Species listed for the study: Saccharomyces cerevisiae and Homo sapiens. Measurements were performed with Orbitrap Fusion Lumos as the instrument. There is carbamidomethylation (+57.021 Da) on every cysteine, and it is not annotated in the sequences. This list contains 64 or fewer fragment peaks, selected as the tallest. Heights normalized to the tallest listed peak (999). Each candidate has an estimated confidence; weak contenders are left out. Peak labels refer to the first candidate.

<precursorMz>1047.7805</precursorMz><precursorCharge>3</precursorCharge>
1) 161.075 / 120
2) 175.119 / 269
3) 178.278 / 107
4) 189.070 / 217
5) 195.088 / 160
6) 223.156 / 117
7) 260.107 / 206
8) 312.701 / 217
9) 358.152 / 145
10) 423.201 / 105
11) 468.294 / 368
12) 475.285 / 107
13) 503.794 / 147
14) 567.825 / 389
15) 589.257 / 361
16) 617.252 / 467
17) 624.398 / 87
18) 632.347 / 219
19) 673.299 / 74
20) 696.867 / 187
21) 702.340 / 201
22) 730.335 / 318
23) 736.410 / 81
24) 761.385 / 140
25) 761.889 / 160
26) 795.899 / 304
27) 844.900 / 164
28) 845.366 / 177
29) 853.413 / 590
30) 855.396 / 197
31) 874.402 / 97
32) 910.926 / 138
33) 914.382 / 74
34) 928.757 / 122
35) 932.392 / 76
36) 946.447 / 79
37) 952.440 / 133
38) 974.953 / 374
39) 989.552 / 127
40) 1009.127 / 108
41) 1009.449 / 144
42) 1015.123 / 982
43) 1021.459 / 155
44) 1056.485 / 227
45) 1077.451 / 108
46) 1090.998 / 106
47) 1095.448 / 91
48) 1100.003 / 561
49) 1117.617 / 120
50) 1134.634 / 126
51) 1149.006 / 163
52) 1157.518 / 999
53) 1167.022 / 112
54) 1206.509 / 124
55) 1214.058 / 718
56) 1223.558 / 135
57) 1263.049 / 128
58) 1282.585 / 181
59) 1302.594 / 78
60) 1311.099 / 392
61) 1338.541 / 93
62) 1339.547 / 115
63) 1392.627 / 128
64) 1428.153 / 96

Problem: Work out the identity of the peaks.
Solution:
175.119  y1 +R
468.294  y4 +PPV
624.398  y5 +R
312.701  y5++
475.285  y8++ +PVE
503.794  y9++ +G
1134.634  y11 +GA
567.825  y11++
632.347  y12++ +E
696.867  y13++ +E
761.385  y14++ +E
844.900  y15++ +S(ph)
1149.006  y21++
1206.509  y22++ +D
1263.049  y23++ +I
189.070  b2 +GM
260.107  b3 +A
617.252  b6 +YGH
730.335  b7 +I
845.366  b8 +D
932.392  b9 +S
1095.448  b10 +Y
1338.541  b13 +GAD
736.410  y6-NH3
989.552  y9-NH3
1117.617  y11-NH3
795.899  y15-H3PO4++
853.413  y16-H3PO4++
910.926  y17-H3PO4++
946.447  y18-H3PO4++
974.953  y19-H3PO4++
1056.485  y20-H3PO4++
1100.003  y21-H3PO4++
1157.518  y22-H3PO4++
1214.058  y23-H3PO4++
1282.585  y24-H3PO4++
1311.099  y25-H3PO4++
1392.627  y26-H3PO4++
1428.153  y27-H3PO4++
914.382  b9-H2O
1077.451  b10-H2O
161.075  a2
589.257  a6
702.340  a7
1015.123  p-H3PO4+++
195.088  GH internal
358.152  YGH internal
423.201  GHID internal
761.889  y14++ iso1
1339.547  b13 iso1

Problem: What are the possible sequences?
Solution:
  GMAYGHIDSYGADDS(ph)EEEGAGPVERPPVR | 0.99

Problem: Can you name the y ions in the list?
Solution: y1, y4, y5, y8, y9, y11, y12, y13, y14, y15, y21, y22 and y23.

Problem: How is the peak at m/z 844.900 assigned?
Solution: At m/z 844.900 the ion is y15++, which denotes the last 15 residues (SEEEGAGPVERPPVR), charge 2+.

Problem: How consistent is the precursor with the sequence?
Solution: Theory gives m/z 1047.7800; the error is then +0.4 ppm.